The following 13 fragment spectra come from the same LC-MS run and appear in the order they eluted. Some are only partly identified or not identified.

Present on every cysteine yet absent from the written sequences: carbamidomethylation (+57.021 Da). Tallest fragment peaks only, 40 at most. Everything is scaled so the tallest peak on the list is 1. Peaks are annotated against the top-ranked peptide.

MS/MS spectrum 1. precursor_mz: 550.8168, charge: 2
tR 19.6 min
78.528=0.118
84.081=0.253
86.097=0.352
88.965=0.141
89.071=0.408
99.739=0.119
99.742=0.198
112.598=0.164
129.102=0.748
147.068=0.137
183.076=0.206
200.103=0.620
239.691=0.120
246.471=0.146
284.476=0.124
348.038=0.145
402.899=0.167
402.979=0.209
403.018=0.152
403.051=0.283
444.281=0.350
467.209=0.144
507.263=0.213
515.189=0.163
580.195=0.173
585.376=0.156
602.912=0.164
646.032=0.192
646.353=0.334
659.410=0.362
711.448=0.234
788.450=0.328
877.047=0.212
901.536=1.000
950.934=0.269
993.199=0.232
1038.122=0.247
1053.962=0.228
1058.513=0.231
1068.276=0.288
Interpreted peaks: 444.28 -> y4 | 659.41 -> y6 | 788.45 -> y7 | 901.54 -> y8 | 200.10 -> b2 | 129.10 -> y1-H2O | 183.08 -> b2-NH3 | 84.08 -> imm. K-NH3 | 86.10 -> imm. L/I
Hits:
#1 AQLESKPTVK [90%]
PTMs: none | Matched intensity: 41%

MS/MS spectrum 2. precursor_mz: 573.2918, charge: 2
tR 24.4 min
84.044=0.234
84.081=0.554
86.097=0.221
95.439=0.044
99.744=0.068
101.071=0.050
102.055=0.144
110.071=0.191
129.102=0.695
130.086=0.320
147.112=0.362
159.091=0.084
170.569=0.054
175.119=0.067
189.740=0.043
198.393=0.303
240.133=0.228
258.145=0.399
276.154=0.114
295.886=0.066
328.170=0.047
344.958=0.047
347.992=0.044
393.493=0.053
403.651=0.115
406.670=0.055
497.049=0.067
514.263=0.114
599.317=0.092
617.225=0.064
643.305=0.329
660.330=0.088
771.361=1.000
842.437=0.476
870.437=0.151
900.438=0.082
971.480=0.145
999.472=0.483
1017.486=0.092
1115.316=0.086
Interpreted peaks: 147.11 -> y1 | 276.15 -> y2 | 514.26 -> b4 | 643.31 -> b5 | 771.36 -> b6 | 870.44 -> b7 | 999.47 -> b8 | 129.10 -> y1-H2O | 130.09 -> y1-NH3 | 258.15 -> y2-H2O | 842.44 -> a7 | 971.48 -> a8 | 84.04 -> imm. E-H2O | 84.08 -> imm. K-NH3 | 86.10 -> imm. L/I | 101.07 -> imm. Q | 102.06 -> imm. E
Hits:
#1 DRLEEQVEK [98%]
PTMs: none | Matched intensity: 74% | From protein: MICOS complex subunit MIC60 (A0A3Q0KGG3) | Protein's organism: Schistosoma mansoni

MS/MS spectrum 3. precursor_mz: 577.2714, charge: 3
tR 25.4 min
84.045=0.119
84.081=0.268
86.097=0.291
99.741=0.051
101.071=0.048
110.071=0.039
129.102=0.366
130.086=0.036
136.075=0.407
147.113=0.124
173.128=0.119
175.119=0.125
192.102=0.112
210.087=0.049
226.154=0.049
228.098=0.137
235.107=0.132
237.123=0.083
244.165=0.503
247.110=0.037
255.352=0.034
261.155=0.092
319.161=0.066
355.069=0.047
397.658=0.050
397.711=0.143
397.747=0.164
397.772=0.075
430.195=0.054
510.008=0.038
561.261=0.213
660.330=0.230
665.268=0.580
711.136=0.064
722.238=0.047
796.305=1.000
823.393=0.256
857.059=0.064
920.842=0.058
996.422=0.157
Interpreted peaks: 147.11 -> y1 | 319.16 -> y3 | 561.26 -> y5 | 660.33 -> y6 | 823.39 -> y7 | 129.10 -> y1-H2O | 130.09 -> y1-NH3 | 430.20 -> y4-NH3 | 84.05 -> imm. E-H2O | 84.08 -> imm. K-NH3 | 86.10 -> imm. L/I | 101.07 -> imm. Q | 136.08 -> imm. Y
Hits:
#1 SKSEIM[Oxidation]SQYVNQGDK [90%]
PTMs: oxidation on M6 | Matched intensity: 38% | From protein: TGc domain-containing protein (A0A5K4F232) | Protein's organism: Schistosoma mansoni

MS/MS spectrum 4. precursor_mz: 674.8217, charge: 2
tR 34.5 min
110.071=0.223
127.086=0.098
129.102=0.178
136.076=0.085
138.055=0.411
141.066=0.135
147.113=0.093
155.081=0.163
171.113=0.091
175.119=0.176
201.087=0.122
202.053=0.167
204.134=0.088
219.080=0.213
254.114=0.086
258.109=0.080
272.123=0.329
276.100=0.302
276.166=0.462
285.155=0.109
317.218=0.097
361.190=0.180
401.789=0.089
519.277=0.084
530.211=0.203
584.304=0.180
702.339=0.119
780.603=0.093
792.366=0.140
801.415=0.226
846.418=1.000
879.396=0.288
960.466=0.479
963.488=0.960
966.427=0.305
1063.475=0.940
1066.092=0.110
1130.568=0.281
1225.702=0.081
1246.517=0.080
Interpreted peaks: 147.11 -> y1 | 204.13 -> y2 | 317.22 -> y3 | 519.28 -> y5 | 846.42 -> y8 | 960.47 -> y9 | 1130.57 -> y11 | 219.08 -> b2 | 276.10 -> b3 | 129.10 -> y1-H2O | 155.08 -> b2-CH4SO | 530.21 -> int PTESD
Hits:
#1 AM[Oxidation]GLNPTESDIGK [99%]
PTMs: oxidation on M2 | Matched intensity: 33% | From protein: Essential myosin light chain (Q26572) | Protein's organism: Schistosoma mansoni
Probably co-isolated: LGNPSSSQWDTR/2 at m/z 674.32, with 171.11 -> b2 | 175.12 -> y1 | 276.17 -> y2 | 285.16 -> b3 | 792.37 -> y6 | 879.40 -> y7 | 966.43 -> y8 | 1063.48 -> y9

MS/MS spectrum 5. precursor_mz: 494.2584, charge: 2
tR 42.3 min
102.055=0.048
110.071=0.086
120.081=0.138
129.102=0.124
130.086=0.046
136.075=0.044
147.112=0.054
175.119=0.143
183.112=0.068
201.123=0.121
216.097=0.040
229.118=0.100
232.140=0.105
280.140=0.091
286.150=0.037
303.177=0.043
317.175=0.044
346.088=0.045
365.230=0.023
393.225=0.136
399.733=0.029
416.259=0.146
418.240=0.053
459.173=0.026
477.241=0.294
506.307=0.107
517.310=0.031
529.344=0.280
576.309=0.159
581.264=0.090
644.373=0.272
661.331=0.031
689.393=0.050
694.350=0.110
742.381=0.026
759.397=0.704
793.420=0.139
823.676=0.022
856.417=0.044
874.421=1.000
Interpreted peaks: 175.12 -> y1 | 303.18 -> y2 | 416.26 -> y3 | 529.34 -> y4 | 644.37 -> y5 | 759.40 -> y6 | 874.42 -> y7 | 229.12 -> b2 | 459.17 -> b4 | 286.15 -> y2-NH3 | 856.42 -> y7-H2O | 201.12 -> a2 | 346.09 -> int DDD
Hits:
#1 IDDDLLQR [99%]
PTMs: none | Matched intensity: 57% | From protein: Tryptophan--tRNA ligase, cytoplasmic (G4VC69) | Protein's organism: Schistosoma mansoni
Probably co-isolated: SQIHDIVLVGGSTR/3 at m/z 494.61, with 216.10 -> b2 | 477.24 -> y5 | 576.31 -> y6 | 581.26 -> b5 | 689.39 -> y7 | 694.35 -> b6 | 793.42 -> b7

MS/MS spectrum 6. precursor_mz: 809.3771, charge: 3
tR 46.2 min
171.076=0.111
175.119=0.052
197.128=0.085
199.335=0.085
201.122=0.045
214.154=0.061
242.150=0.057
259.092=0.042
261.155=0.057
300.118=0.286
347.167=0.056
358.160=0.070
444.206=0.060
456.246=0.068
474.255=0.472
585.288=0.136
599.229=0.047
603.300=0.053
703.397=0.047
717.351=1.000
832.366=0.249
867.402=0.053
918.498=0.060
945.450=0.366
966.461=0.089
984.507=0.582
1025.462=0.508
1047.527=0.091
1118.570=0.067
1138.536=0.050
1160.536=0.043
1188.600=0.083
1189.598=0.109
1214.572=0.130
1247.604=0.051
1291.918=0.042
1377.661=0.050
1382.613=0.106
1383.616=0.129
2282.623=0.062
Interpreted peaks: 474.26 -> y4 | 603.30 -> y5 | 832.37 -> y7 | 945.45 -> y8 | 1025.46 -> b10 | 1138.54 -> b11 | 1382.61 -> b13 | 456.25 -> y4-H2O | 585.29 -> y5-H2O | 358.16 -> int DIE | 1383.62 -> b13 iso1
Hits:
#1 VNAHGTQTTDIEDVINDEPTEK [90%]
PTMs: none | Matched intensity: 38% | From protein: glutamate synthase (NADH) (A0A3Q0KL96) | Protein's organism: Schistosoma mansoni

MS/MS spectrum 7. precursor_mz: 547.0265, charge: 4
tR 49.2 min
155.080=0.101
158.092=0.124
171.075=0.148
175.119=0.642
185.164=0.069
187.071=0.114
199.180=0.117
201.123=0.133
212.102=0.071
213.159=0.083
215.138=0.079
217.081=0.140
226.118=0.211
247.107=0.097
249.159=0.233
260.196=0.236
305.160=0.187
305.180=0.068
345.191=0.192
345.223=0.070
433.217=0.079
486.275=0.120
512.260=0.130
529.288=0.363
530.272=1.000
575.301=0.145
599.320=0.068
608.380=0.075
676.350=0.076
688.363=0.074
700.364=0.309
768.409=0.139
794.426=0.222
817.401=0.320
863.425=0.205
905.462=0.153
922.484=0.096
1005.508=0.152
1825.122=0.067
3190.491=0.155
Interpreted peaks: 260.20 -> y2 | 575.30 -> y5 | 676.35 -> y6 | 1005.51 -> y9 | 217.08 -> b2
Hits:
#1 TDLLKEDDIHSEITGEEIK [90%]
PTMs: none | Matched intensity: 11%

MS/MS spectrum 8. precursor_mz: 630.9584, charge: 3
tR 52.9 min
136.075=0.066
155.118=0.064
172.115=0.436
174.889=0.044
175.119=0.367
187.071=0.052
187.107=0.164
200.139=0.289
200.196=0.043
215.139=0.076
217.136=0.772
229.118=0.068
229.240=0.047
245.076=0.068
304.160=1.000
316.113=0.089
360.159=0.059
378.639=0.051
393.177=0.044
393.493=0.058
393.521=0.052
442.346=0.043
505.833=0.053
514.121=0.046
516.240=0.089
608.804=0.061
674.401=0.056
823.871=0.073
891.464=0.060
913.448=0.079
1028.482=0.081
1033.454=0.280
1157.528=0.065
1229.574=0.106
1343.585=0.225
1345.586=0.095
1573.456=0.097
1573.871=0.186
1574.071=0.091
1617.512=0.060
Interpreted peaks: 175.12 -> y1 | 304.16 -> y2 | 516.24 -> y4 | 608.80 -> y10(2+) | 823.87 -> y14(2+) | 360.16 -> b3 | 217.14 -> a2 | 187.07 -> int DA | 229.12 -> int LD | 245.08 -> int ED | 316.11 -> int DAE
Hits:
#1 MLDAEDMVNTVRPDER [90%]
PTMs: none | Matched intensity: 47% | From protein: Putative alpha-actinin (A0A3Q0KE94) | Protein's organism: Schistosoma mansoni

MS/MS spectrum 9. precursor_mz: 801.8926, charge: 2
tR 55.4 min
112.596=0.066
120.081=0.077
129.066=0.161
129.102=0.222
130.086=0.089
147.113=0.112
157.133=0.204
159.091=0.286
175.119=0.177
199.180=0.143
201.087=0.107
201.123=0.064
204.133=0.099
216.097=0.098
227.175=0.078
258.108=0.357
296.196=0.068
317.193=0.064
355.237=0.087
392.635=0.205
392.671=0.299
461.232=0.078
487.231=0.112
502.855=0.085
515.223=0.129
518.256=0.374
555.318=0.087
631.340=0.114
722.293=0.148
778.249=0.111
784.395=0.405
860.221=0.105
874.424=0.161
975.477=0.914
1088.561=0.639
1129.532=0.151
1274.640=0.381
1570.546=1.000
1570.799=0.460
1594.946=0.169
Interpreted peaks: 147.11 -> y1 | 204.13 -> y2 | 461.23 -> y4 | 518.26 -> y5 | 631.34 -> y6 | 874.42 -> y8 | 975.48 -> y9 | 1088.56 -> y10 | 1274.64 -> y11 | 129.07 -> b2 | 258.11 -> b3 | 515.22 -> b5 | 129.10 -> y1-H2O | 130.09 -> y1-NH3 | 487.23 -> a5 | 201.09 -> int EA | 216.10 -> int TN | 159.09 -> imm. W
Hits:
#1 AGEAWLTNELGQEGK [99%]
PTMs: none | Matched intensity: 51%

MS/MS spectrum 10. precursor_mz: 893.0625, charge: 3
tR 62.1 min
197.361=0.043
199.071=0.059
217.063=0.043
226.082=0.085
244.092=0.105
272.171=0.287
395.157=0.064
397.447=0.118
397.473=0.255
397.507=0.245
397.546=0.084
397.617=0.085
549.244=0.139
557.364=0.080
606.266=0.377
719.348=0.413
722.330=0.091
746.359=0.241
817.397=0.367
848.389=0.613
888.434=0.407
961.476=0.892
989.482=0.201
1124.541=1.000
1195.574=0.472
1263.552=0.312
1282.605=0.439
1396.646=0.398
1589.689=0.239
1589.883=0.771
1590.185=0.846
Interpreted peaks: 272.17 -> y2 | 746.36 -> y6 | 817.40 -> y7 | 888.43 -> y8 | 989.48 -> y9 | 1263.55 -> y11
Hits:
#1 SMSESM[Oxidation]LIDGYALNCTAASQQMPR [45%]
#2 SM[Oxidation]SESMLIDGYALNCTAASQQMPR [40%]
These differ only in where the modification sits.

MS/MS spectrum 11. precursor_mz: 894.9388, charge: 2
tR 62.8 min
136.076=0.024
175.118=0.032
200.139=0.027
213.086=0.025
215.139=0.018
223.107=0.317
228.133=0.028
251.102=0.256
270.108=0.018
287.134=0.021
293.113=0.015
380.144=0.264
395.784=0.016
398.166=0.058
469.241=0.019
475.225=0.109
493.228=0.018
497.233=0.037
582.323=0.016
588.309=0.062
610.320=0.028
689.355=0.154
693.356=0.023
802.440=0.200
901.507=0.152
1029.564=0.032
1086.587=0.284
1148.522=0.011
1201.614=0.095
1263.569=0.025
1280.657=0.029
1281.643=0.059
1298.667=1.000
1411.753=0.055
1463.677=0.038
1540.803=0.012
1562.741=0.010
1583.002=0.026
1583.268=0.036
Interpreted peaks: 175.12 -> y1 | 1148.52 -> y9 | 228.13 -> b2 | 1281.64 -> b12-H2O | 200.14 -> a2
Hits:
#1 NLVTVNEELTADEWR [60%]
#2 something unlisted [40%]

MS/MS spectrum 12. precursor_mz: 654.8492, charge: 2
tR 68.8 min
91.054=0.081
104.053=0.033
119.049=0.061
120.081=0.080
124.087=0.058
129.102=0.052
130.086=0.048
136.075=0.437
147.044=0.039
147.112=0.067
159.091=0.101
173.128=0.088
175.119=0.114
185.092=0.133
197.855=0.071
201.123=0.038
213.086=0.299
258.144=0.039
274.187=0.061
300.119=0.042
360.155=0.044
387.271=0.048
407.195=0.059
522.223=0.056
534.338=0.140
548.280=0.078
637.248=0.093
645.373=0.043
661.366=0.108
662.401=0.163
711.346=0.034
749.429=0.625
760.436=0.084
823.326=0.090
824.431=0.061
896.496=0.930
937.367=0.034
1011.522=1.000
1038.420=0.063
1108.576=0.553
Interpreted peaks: 175.12 -> y1 | 274.19 -> y2 | 387.27 -> y3 | 534.34 -> y4 | 662.40 -> y5 | 749.43 -> y6 | 896.50 -> y7 | 1011.52 -> y8 | 1108.58 -> y9 | 201.12 -> b2 | 645.37 -> y5-NH3 | 173.13 -> a2 | 185.09 -> int SP | 213.09 -> int PD | 300.12 -> int SPD | 360.16 -> int PDF | 120.08 -> imm. F
Hits:
#1 LSPDFSQFLVR [99%]
PTMs: none | Matched intensity: 70% | From protein: Putative programmed cell death protein (A0A3Q0KMJ7) | Protein's organism: Schistosoma mansoni

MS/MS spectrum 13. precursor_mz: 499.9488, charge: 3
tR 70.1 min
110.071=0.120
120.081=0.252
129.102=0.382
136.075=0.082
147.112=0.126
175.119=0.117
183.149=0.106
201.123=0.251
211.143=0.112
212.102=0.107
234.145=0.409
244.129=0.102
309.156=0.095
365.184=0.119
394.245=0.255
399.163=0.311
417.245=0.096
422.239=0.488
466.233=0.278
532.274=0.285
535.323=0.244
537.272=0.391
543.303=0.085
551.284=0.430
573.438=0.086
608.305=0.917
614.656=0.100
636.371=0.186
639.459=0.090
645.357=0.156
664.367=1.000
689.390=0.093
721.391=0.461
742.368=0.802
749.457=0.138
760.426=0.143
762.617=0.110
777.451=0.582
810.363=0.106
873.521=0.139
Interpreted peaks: 147.11 -> y1 | 234.15 -> y2 | 365.18 -> y3 | 466.23 -> y4 | 537.27 -> y5 | 608.31 -> y6 | 721.39 -> y7 | 211.14 -> b2 | 422.24 -> b4 | 535.32 -> b5 | 664.37 -> b6 | 777.45 -> b7 | 129.10 -> y1-H2O | 760.43 -> b7-NH3 | 183.15 -> a2 | 394.25 -> a4 | 636.37 -> a6 | 749.46 -> a7 | 212.10 -> int PN | 244.13 -> int AAT | 309.16 -> int PPN | 551.28 -> int PPNIE
Hits:
#1 LPPNIEIIAATMSK [99%]
PTMs: none | Matched intensity: 68% | From protein: Tegument antigen (A12, P14202) | Protein's organism: Schistosoma mansoni
Probably co-isolated: VRELEDLLDLER/3 at m/z 500.60, with 175.12 -> y1 | 417.25 -> y3 | 532.27 -> y4 | 645.36 -> y5 | 742.37 -> b6

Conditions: Source organism: Schistosoma mansoni. Peptides were generated by digestion with trypsin. These spectra were measured on Q Exactive HF.